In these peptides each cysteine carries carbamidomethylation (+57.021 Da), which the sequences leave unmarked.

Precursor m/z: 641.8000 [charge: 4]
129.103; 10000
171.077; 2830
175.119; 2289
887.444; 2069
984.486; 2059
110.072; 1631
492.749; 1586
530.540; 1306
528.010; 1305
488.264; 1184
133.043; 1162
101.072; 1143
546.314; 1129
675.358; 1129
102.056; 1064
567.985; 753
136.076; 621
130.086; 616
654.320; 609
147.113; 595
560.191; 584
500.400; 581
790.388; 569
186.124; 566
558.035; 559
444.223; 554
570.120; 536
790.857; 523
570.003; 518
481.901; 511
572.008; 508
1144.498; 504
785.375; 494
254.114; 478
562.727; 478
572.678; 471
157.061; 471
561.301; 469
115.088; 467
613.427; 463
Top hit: KGEKLNDASSDKM[+15.9949]CPPDEGWKR
Conf.: very likely
PTMs: oxidation on M13; Theoretical neutral mass: 2563.1795 Da; Precursor mass error: -3.4 ppm; Explained intensity: 32%; Bonds covered: 7 of 21; Species: Homo sapiens; Residues whose order the peaks leave open: K1-G2, E3-C14, G19-K21
Marked peaks: 102.056 is E immonium, 133.043 is C(cam) immonium, 175.119 is y1, 186.124 is b2, 444.223 is y7^2+, 492.749 is y8^2+, 546.314 is y4, 675.358 is y5, 790.388 is y6, 790.857 is b14^2+, 887.444 is y7, 984.486 is y8

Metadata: This one is from Homo sapiens. Proteolytic enzyme: trypsin. The experiment used HCD for fragmentation.